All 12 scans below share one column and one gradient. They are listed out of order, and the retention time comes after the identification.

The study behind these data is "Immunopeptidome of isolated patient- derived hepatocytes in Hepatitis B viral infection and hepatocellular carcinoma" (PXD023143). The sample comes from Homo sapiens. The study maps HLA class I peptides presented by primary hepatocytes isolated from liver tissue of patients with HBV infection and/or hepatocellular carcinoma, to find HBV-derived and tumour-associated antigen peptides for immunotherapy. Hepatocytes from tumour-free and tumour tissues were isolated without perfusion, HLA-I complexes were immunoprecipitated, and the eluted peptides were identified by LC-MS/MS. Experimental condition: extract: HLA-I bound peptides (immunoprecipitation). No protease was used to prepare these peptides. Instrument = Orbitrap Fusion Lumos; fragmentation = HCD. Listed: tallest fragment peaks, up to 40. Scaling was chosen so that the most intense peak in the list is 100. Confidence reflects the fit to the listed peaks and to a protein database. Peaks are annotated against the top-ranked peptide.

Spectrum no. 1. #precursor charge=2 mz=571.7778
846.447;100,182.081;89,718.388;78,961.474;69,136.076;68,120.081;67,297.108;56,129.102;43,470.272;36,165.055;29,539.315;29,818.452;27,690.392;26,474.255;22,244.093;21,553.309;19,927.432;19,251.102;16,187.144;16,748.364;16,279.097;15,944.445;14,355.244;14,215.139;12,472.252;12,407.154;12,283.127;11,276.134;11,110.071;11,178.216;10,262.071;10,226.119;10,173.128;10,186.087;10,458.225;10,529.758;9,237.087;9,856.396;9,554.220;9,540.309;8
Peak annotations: 182.081 y1 +Y | 297.108 y2 +D | 355.244 b3 +RVV | 470.272 b4 +D | 718.388 b6 +TF | 846.447 b7 +Q | 961.474 b8 +D | 279.097 y2-H2O | 407.154 y3-H2O | 554.220 y4-H2O | 553.309 b5-H2O | 944.445 b8-NH3 | 690.392 a6 | 818.452 a7 | 244.093 QD internal | 276.134 FQ internal | 120.081 F immonium | 136.076 Y immonium
First choice: RVVDTFQDY
Confidence: firm
Recorded at 56.2 min

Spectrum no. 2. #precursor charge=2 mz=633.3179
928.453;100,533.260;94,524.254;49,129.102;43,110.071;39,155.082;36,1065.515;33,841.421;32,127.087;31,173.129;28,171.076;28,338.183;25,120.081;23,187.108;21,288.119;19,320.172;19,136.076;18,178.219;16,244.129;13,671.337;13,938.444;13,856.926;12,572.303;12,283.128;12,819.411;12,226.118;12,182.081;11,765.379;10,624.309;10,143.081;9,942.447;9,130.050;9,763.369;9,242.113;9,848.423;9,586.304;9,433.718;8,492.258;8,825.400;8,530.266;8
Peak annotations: 182.081 y1 +Y | 283.128 y2 +T | 841.421 y7 | 928.453 y8 +S | 1065.515 y9 +H | 533.260 y9 2+ | 338.183 b3 +SLH | 492.258 b9 2+ | 524.254 y9-H2O 2+ | 320.172 b3-H2O | 173.129 a2 | 624.309 parent-H2O 2+ | 110.071 H immonium | 120.081 F immonium | 136.076 Y immonium
First choice: SLHSGRPFTTY
Confidence: firm
Recorded at 46.2 min

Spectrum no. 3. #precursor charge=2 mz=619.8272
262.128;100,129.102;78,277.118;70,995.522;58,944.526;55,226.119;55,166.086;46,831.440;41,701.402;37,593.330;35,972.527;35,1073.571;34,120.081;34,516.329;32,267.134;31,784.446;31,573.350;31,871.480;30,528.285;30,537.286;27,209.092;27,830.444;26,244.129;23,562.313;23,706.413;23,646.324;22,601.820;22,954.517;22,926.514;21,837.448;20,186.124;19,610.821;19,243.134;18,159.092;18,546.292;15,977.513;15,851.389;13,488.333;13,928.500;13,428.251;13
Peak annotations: 166.086 y1 +F | 593.330 y5 | 706.413 y6 +L | 837.448 y7 +M | 995.522 y9 +GT | 562.313 y10 2+ +K | 244.129 b2 +DK | 646.324 b6 | 831.440 b8 +GK | 944.526 b9 +I | 1073.571 b10 +E | 537.286 b10 2+ | 277.118 y2-H2O | 977.513 y9-H2O | 226.119 b2-H2O | 926.514 b9-H2O | 528.285 b10-H2O 2+ | 610.821 parent-H2O 2+ | 186.124 KG internal | 243.134 IE internal | 428.251 GKIE internal | 120.081 F immonium
First choice: DKGTMLGKIEF
Confidence: firm
Recorded at 70.9 min

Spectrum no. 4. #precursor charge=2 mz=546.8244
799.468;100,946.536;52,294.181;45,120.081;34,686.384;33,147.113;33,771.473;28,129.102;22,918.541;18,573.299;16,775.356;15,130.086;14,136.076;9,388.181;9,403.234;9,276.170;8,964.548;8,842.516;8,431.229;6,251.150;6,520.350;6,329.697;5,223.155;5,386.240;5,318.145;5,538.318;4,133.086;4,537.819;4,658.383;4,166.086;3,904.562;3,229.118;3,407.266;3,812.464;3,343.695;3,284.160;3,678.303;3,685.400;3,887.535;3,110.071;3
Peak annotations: 147.113 y1 +K | 294.181 y2 +F | 407.266 y3 +I | 520.350 y4 +L | 904.562 y7 +LRD | 573.299 b5 | 686.384 b6 +L | 343.695 b6 2+ | 799.468 b7 +I | 946.536 b8 +F | 129.102 y1-H2O | 130.086 y1-NH3 | 276.170 y2-H2O | 887.535 y7-NH3 | 284.160 b3-H2O | 771.473 a7 | 918.541 a8 | 537.819 parent-H2O 2+ | 229.118 DL internal | 120.081 F immonium | 538.318 parent-H2O 2+ M+1
First choice: STLRDLIFK
Confidence: firm
Recorded at 69.2 min

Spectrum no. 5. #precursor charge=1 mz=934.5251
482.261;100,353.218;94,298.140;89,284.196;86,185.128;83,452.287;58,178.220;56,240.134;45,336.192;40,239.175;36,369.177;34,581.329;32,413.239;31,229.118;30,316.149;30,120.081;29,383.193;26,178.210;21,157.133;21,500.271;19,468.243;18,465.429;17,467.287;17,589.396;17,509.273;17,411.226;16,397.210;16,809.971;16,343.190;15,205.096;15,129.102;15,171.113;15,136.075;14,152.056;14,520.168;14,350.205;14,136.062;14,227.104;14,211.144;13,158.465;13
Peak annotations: 336.192 y3 +FGL | 185.128 b2 +AL | 284.196 b3 +V | 413.239 b4 +E | 500.271 b5 +S | 171.113 y2-H2O | 482.261 b5-H2O | 581.329 b6-H2O | 157.133 a2 | 298.140 VES-H2O internal | 316.149 VES internal | 120.081 F immonium
First choice: ALVESVFGL
Confidence: firm
Recorded at 97.8 min

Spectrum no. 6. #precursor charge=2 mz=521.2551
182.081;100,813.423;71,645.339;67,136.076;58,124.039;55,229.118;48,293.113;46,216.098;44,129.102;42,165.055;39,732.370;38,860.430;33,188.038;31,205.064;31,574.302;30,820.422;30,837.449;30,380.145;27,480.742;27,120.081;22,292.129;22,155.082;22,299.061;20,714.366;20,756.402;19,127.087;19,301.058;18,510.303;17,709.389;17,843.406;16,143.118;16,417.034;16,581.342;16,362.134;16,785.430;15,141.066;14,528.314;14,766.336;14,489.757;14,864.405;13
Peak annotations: 182.081 y1 +Y | 709.389 y6 | 837.449 y7 +Q | 205.064 b2 +GM(ox) | 574.302 b5 +QKL | 645.339 b6 +A | 732.370 b7 +S | 860.430 b8 +Q | 292.129 y2-H2O | 293.113 y2-NH3 | 380.145 y3-NH3 | 820.422 y7-NH3 | 141.066 b2-CH4SO | 510.303 b5-CH4SO | 581.342 b6-CH4SO | 714.366 b7-H2O | 843.406 b8-NH3 | 216.098 SQ internal | 136.076 Y immonium
First choice: GM(ox)QKLASQY
Confidence: firm
Recorded at 35.4 min

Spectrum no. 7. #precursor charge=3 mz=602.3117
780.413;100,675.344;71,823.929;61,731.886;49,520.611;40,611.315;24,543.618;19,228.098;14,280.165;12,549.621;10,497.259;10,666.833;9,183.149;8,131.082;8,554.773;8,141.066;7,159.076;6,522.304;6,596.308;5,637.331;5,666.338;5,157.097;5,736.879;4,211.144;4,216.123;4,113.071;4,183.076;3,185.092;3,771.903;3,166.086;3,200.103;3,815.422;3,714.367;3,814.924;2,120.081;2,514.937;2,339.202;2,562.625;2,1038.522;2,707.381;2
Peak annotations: 166.086 y1 +F | 522.304 y4 +RSI | 637.331 y5 +D | 497.259 y8 2+ +RAE | 554.773 y9 2+ +D | 611.315 y10 2+ +I | 675.344 y11 2+ +Q | 731.886 y12 2+ +L | 780.413 y13 2+ +P | 520.611 y13 3+ | 823.929 y14 2+ +S | 549.621 y14 3+ | 159.076 b2 +GT | 666.338 y11-H2O 2+ | 666.833 y11-NH3 2+ | 771.903 y13-NH3 2+ | 814.924 y14-H2O 2+ | 815.422 y14-NH3 2+ | 141.066 b2-H2O | 228.098 b3-H2O | 131.082 a2 | 596.308 parent-H2O 3+ | 157.097 SP-CO internal | 183.149 PL-CO internal | 185.092 SP internal | 211.144 PL internal | 339.202 PLQ internal | 120.081 F immonium
First choice: GTSPLQIDRAEDRSIF
Confidence: firm
Recorded at 68.0 min

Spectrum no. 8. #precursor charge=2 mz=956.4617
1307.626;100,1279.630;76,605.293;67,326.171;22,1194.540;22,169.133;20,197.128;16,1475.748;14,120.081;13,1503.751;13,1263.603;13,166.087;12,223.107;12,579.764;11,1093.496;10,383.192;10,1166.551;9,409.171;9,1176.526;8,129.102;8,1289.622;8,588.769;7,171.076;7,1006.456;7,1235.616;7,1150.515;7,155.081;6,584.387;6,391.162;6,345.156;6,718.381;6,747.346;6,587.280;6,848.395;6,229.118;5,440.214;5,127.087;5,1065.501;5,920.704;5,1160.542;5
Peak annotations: 166.087 y1 +F | 223.107 y2 +G | 409.171 y4 +EG | 605.293 y6 +PV | 718.381 y7 +L | 747.346 b7 | 848.395 b8 +T | 1006.456 b10 +TG | 1093.496 b11 +S | 1194.540 b12 +T | 1307.626 b13 +L | 1503.751 b15 +PV | 391.162 y4-H2O | 587.280 y6-H2O | 1176.526 b12-H2O | 588.769 b12-H2O 2+ | 1289.622 b13-H2O | 1065.501 a11 | 1166.551 a12 | 1279.630 a13 | 1475.748 a15 | 169.133 PV-CO internal | 197.128 PV internal | 229.118 VE internal | 326.171 PVE internal | 383.192 PVEG internal | 440.214 PVEGG internal | 120.081 F immonium
First choice: LSDRSGMTTGSTLPVEGGF
Confidence: firm
Recorded at 71.4 min

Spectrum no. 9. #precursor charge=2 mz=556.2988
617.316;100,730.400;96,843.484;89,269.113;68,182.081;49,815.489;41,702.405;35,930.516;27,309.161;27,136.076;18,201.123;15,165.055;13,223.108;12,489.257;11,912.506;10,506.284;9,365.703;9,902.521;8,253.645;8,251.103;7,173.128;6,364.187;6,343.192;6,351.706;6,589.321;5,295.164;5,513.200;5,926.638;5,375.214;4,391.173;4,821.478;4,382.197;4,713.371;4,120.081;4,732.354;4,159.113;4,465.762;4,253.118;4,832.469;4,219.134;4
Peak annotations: 182.081 y1 +Y | 269.113 y2 +S | 382.197 y3 +L | 375.214 b3 +RFA | 489.257 b4 +N | 617.316 b5 +Q | 309.161 b5 2+ | 730.400 b6 +I | 365.703 b6 2+ | 843.484 b7 +L | 930.516 b8 +S | 465.762 b8 2+ | 251.103 y2-H2O | 364.187 y3-H2O | 713.371 b6-NH3 | 912.506 b8-H2O | 589.321 a5 | 702.405 a6 | 815.489 a7 | 902.521 a8 | 173.128 LS-CO internal | 201.123 LS internal | 120.081 F immonium | 136.076 Y immonium
First choice: RFANQILSY
Confidence: firm
Recorded at 65.9 min

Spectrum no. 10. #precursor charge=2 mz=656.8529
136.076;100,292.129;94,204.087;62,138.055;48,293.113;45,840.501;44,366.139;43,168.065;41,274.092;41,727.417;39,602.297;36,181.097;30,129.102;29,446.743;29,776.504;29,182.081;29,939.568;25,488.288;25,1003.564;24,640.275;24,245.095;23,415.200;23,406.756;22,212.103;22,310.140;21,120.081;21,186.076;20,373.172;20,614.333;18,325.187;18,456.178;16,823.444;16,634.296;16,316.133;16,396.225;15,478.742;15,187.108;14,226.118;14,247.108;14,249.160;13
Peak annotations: 182.081 y1 +Y | 310.140 y2 +Q | 245.095 b2 +M(ox)P | 316.133 b3 +A | 415.200 b4 +V | 614.333 b6 +KA | 727.417 b7 +I | 840.501 b8 +I | 1003.564 b9 +Y | 292.129 y2-H2O | 293.113 y2-NH3 | 456.178 y3-NH3 | 181.097 b2-CH4SO | 776.504 b8-CH4SO | 939.568 b9-CH4SO | 136.076 Y immonium
First choice: M(ox)PAVKAIIYQY
Confidence: firm
Recorded at 66.3 min

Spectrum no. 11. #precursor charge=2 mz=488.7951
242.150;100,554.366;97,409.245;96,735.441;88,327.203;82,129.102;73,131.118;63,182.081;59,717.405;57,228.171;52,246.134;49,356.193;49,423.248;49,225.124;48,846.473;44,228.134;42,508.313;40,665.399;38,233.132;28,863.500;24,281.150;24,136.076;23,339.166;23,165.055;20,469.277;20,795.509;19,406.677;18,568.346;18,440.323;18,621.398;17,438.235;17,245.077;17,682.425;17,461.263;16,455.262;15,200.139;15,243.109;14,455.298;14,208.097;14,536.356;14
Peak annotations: 182.081 y1 +Y | 281.150 y2 +V | 409.245 y3 +K | 508.313 y4 +V | 621.398 y5 +L | 735.441 y6 +N | 863.500 y7 +Q | 242.150 b2 +IQ | 356.193 b3 +N | 469.277 b4 +L | 568.346 b5 +V | 795.509 b7 +KV | 846.473 y7-NH3 | 225.124 b2-NH3 | 339.166 b3-NH3 | 200.139 NL-CO internal | 228.134 NL internal | 228.171 VK internal | 243.109 QN internal | 327.203 NLV internal | 440.323 LVKV internal | 455.262 QNLV internal | 455.298 NLVK internal | 136.076 Y immonium
First choice: IQNLVKVY
Confidence: firm
Recorded at 59.7 min

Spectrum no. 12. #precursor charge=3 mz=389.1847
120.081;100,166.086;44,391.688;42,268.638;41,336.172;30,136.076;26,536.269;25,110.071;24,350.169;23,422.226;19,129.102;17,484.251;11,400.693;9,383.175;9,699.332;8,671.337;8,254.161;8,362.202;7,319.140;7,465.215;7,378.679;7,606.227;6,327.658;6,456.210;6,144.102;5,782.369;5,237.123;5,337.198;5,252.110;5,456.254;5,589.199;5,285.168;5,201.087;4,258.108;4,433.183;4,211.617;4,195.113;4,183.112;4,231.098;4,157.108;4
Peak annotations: 166.086 y1 +F | 237.123 y2 +A | 285.168 b2 +RQ | 422.226 b3 +H | 211.617 b3 2+ | 536.269 b4 +N | 268.638 b4 2+ | 699.332 b5 +Y | 350.169 b5 2+ | 400.693 b6 2+ +T | 465.215 b7 2+ +E | 782.369 b6-H2O | 391.688 b6-H2O 2+ | 456.210 b7-H2O 2+ | 671.337 a5 | 201.087 EA internal | 231.098 TE internal | 252.110 HN internal | 110.071 H immonium | 120.081 F immonium | 136.076 Y immonium
First choice: RQHNYTEAF
Confidence: firm
Recorded at 41.5 min